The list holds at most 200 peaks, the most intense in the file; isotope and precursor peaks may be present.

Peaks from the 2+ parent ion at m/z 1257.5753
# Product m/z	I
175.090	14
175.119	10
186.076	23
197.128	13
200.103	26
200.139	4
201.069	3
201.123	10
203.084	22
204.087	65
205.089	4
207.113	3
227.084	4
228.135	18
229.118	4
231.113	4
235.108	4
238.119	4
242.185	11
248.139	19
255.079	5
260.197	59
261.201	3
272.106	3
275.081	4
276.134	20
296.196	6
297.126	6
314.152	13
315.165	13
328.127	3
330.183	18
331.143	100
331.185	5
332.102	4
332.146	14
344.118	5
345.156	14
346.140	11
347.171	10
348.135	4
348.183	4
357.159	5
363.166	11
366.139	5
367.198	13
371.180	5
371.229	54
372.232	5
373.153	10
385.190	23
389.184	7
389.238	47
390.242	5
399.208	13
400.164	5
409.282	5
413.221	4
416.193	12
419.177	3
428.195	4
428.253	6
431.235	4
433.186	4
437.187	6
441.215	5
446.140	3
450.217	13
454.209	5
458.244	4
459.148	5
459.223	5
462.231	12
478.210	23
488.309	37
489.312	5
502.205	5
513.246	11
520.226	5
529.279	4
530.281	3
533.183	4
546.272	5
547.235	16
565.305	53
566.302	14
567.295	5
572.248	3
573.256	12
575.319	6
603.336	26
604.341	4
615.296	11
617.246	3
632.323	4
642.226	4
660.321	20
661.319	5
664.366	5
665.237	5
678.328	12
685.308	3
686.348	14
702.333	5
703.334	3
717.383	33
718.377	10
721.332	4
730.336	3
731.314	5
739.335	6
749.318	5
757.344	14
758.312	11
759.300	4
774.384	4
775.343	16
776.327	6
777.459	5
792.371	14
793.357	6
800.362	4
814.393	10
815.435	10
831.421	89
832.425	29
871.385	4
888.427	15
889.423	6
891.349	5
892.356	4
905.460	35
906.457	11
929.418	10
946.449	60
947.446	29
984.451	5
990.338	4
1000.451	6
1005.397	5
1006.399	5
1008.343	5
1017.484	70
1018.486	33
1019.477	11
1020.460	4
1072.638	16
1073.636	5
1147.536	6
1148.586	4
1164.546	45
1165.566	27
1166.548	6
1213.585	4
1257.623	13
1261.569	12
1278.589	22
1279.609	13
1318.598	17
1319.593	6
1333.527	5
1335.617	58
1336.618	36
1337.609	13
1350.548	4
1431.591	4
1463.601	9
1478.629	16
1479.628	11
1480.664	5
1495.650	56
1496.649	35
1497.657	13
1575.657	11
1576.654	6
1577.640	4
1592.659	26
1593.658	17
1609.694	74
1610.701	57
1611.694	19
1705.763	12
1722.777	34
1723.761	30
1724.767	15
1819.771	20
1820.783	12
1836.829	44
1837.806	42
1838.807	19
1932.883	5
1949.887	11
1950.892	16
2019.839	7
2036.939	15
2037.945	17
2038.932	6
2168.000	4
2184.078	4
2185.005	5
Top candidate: MAQFSLNLNC[Carbamidomethyl]GNFADNNDVELK 99%
Explained intensity: 65%
Bond coverage: 19 of 21
From protein: Reelin (DPMN_004902, A0A9D4RW06)
Precursor neutral mass: 2513.136 Da
Stretches of unproven order: M1-A2, L21-K22
Peak identities: 175.090 is a2, 200.103 is int. AQ, 200.139 is int. LN-CO, 201.123 is int. SL, 203.084 is b2, 207.113 is int. FS-CO, 228.135 is int. LN, 229.118 is int. VE, 235.108 is int. FS, 242.185 is y2-H2O, 248.139 is int. QF-CO, 260.197 is y2, 261.201 is y2 13C, 275.081 is int. NC[Carbamidomethyl], 276.134 is int. QF, 315.165 is int. SLN, 331.143 is b3, 332.102 is int. NC[Carbamidomethyl]G, 332.146 is b3 13C, 344.118 is int. DNN, 345.156 is int. QFS-H2O, 347.171 is int. AQF, 363.166 is int. QFS, 371.229 is y3-H2O, 372.232 is y3-H2O 13C, 389.238 is y3, 390.242 is y3 13C, 428.253 is int. SLNL, 450.217 is a4, 459.148 is int. DNND, 462.231 is int. FSLN, 478.210 is b4, 488.309 is y4, 489.312 is y4 13C, 502.205 is int. NLNC[Carbamidomethyl], 547.235 is b5-H2O, 603.336 is y5, 604.341 is y5 13C, 660.321 is b6-H2O, 661.319 is b6-H2O 13C, 678.328 is b6, 717.383 is y6, 775.343 is b7-NH3, 792.371 is b7, 814.393 is y7-NH3, 831.421 is y7, 832.425 is y7 13C, 888.427 is b8-NH3, 889.423 is b8-NH3 13C, 905.460 is b8, 906.457 is b8 13C, 929.418 is y8-NH3, 946.449 is y8, 947.446 is y8 13C, 1000.451 is y9-NH3, 1017.484 is y9, 1018.486 is y9 13C, 1147.536 is y10-NH3, 1164.546 is y10, 1261.569 is y11-NH3, 1278.589 is y11, 1318.598 is y12-NH3, 1319.593 is y12-NH3 13C, 1335.617 is y12, 1336.618 is y12 13C, 1478.629 is y13-NH3, 1479.628 is y13-NH3 13C, 1495.650 is y13, 1496.649 is y13 13C, 1497.657 is y13 13C2, 1592.659 is y14-NH3, 1593.658 is y14-NH3 13C, 1609.694 is y14, 1610.701 is y14 13C, 1611.694 is y14 13C2, 1705.763 is y15-NH3, 1722.777 is y15, 1836.829 is y16, 1932.883 is y17-NH3, 1949.887 is y17, 1950.892 is y17 13C, 2036.939 is y18, 2037.945 is y18 13C, 2038.932 is y18 13C2

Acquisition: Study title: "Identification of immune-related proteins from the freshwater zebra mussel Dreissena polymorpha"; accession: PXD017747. The sample was prepared from Dreissena polymorpha. Enzymatic digestion was performed using trypsin. The spectra were recorded on Q Exactive HF.